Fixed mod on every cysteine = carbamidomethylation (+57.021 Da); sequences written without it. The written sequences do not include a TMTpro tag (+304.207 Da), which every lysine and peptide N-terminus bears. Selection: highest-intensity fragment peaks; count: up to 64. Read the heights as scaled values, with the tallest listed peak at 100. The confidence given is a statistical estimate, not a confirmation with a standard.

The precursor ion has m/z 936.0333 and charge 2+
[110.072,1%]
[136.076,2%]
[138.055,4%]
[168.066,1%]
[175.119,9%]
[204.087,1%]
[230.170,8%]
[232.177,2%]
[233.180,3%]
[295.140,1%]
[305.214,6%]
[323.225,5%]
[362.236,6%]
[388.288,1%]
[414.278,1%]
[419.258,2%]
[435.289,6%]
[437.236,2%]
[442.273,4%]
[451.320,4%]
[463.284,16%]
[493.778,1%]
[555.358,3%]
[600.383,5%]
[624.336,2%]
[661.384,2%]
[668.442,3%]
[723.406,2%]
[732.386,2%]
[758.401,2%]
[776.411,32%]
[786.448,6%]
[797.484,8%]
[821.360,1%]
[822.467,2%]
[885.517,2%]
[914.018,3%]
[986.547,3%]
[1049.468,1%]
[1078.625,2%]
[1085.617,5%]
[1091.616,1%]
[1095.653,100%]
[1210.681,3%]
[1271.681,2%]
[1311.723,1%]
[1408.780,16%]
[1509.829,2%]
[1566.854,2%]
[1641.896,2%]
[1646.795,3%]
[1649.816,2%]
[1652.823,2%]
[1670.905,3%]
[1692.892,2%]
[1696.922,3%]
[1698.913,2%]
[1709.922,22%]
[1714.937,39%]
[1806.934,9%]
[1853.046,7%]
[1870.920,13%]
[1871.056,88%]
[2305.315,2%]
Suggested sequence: GTPTDPLVGEQVVVR
Posterior probability: 99%
Molecular formula: C76[13C]7H140N20[15N]2O26
Monoisotopic mass: 1870.0485 Da
Precursor error: +1.9 ppm
Share of listed intensity explained: 63%
Cleavages seen: 9 of 14
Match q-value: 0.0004
Protein match: Myotubularin-related protein 5-like (LOC103064869, A0A9F5J8K4)
Protein positions: 909-923
Taxon: Python bivittatus
Residues whose order the peaks leave open: P6-L7, G9-E10, Q11-V14
Fragment annotation: y1 175.119, intact tag 305.214, b1 362.236, a2 435.289, b2 463.284, y5 600.383, int PLVGEQ 624.336, b4 661.384, b5-H2O 758.401, b5 776.411, y7 786.448, y8 885.517, b7 986.547, y10-NH3 1078.625, b8 1085.617, y10 1095.653, y11 1210.681, b10 1271.681, y12 1311.723, y13 1408.780, y14 1509.829, precursor 1871.056

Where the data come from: The specimen is from Python bivittatus. The sample: material: heart ventricle tissue; mixed: pooled feeding timepoints (TMT multiplex). Digestion enzyme: trypsin. Instrument for these spectra: Q Exactive HF-X. Fragment peaks have been charge-reduced to 1+ wherever their charge could be determined.